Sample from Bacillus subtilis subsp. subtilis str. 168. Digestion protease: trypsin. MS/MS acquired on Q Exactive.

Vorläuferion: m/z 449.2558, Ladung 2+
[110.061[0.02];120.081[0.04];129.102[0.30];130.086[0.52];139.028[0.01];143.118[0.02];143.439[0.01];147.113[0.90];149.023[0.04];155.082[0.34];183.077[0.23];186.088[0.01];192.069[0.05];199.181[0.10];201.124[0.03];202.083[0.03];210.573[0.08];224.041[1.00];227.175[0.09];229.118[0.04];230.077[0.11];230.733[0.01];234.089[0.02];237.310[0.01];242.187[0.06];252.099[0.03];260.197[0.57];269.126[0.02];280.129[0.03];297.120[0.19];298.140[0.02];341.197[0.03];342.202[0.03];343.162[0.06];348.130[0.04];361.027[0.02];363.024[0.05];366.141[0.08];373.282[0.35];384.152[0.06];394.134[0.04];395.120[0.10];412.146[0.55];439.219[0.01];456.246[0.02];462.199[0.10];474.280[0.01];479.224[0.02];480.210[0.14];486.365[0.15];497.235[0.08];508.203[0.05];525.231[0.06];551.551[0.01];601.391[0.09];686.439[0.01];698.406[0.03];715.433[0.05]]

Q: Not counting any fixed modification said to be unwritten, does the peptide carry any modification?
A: Yes, it has cyclisation to pyroglutamate on the N-terminus.

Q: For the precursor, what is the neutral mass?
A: 896.497 Da, where the mass equals 2 times (m/z − 1.00728).

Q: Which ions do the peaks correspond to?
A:
m/z 147.113: y1 +K
m/z 260.197: y2 +L
m/z 373.282: y3 +L
m/z 486.365: y4 +I
m/z 601.391: y5 +D
m/z 715.433: y6 +N
m/z 183.077: b2 +(-17.03)-QA
m/z 297.120: b3 +N
m/z 412.146: b4 +D
m/z 525.231: b5 +I
m/z 129.102: y1-H2O
m/z 130.086: y1-NH3
m/z 242.187: y2-H2O
m/z 698.406: y6-NH3
m/z 394.134: b4-H2O
m/z 395.120: b4-NH3
m/z 508.203: b5-NH3
m/z 155.082: a2
m/z 269.126: a3
m/z 384.152: a4
m/z 497.235: a5
m/z 186.088: int. AN
m/z 199.181: int. IL-CO
m/z 201.124: int. DI-CO
m/z 202.083: int. ND-CO
m/z 227.175: int. IL
m/z 229.118: int. DI
m/z 230.077: int. ND
m/z 342.202: int. DIL
m/z 343.162: int. NDI
m/z 456.246: int. NDIL

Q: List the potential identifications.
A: (-17.03)-QANDILLK
ID confidence: secure
Other candidates: none

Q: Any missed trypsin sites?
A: None.

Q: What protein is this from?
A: Adenylosuccinate lyase (purB, P12047), residues 108 to 115.

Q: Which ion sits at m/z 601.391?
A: What appears at m/z 601.391 is y5, namely the last 5 residues (DILLK), charge 1+.

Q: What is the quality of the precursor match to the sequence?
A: Theory gives m/z 449.2556; the error is then +0.4 ppm.